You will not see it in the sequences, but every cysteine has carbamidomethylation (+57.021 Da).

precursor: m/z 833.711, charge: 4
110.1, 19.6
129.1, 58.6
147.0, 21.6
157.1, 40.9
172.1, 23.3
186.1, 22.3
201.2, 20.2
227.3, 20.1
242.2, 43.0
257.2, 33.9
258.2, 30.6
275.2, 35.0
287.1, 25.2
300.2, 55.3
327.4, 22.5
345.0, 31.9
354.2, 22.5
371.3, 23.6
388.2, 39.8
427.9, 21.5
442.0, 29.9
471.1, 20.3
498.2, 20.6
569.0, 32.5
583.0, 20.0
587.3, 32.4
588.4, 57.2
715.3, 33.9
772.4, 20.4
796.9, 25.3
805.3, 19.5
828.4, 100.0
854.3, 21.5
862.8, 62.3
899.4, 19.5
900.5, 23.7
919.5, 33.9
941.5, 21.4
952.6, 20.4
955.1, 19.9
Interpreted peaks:
147.0,y_1
275.2,y_2
388.2,y_3
588.4,y_5
772.4,y_7
900.5,y_8
919.5,y_16++
242.2,b_2
371.3,b_3
186.1,b_3++
587.3,b_5
715.3,b_6
828.4,b_7
941.5,b_8
129.1,y_1-H2O
257.2,y_2-H2O
354.2,b_3-NH3
862.8,y_15++ or b_16++
110.1,Imm-H
Peptide: LKETDQILAINGQALDQTITHQQAISILQK (0.99)
Bond coverage: 13 of 29; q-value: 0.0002; Measured neutral mass: 3330.815 Da; Residues the ladder does not order: L1-K2, T4-D5, A9-A14, L15-Q22, A24-I25, S26-I27

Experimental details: Cleaved with trypsin. These spectra were measured on Orbitrap Fusion Lumos. Fragment m/z values are accurate only to about 0.5.